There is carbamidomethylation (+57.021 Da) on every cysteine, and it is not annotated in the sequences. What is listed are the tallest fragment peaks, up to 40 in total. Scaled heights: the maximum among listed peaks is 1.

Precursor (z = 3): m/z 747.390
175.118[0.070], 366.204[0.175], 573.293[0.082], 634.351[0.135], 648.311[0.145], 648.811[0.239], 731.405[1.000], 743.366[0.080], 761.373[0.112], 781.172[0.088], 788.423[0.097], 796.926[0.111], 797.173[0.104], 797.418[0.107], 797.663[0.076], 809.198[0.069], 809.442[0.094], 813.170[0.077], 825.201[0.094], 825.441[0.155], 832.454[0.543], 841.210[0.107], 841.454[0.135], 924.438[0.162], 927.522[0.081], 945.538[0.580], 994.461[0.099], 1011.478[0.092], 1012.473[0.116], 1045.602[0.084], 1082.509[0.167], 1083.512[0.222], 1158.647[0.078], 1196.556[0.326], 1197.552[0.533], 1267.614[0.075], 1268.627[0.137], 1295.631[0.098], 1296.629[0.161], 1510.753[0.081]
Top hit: RMVWSTYSANVLTPSATVTR
Estimated probability: 99%
Alternative assignments: none in contention
Chemical formula: C98H158N28O30S
Calculated monoisotopic mass: 2239.1419 Da
Intensity explained: 65%
Bond coverage: 11 of 19
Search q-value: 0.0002
From protein: Titin (Ttn, A2ASS6)
Position in protein: 20129-20148
Measured neutral mass: 2239.148 Da
Residues the ladder does not order: R1-W4, S5-T6, S15-T19
Assignments:
- y1, 175.118
- y7(2+), 366.204
- b4, 573.293
- y6, 634.351
- b11(2+), 648.311
- y7, 731.405
- b6-H2O, 743.366
- b6, 761.373
- y16-H2O(2+), 825.441
- y8, 832.454
- b7, 924.438
- y9-H2O, 927.522
- y9, 945.538
- b8-NH3, 994.461
- b8, 1011.478
- b8 iso1, 1012.473
- b9, 1082.509
- b9 iso1, 1083.512
- y11, 1158.647
- b10, 1196.556
- b11, 1295.631

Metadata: This one is from Mus musculus. The study asks whether the muscle-specific E3 ubiquitin ligase MuRF1 is required for muscle wasting caused by pancreatic cancer. Wild-type and MuRF1 knockout mice received orthotopic KPC pancreatic tumor cells or saline (sham), and tibialis anterior muscles were collected over tumor progression. This dataset covers the ubiquitinome, measured on pooled muscle samples per group. The sample: material: tibialis anterior muscle (pooled); extract: diGly (K-ε-GG) ubiquitin remnant peptide enrichment. Digestion was done with trypsin. Setup: Orbitrap Fusion Lumos, HCD.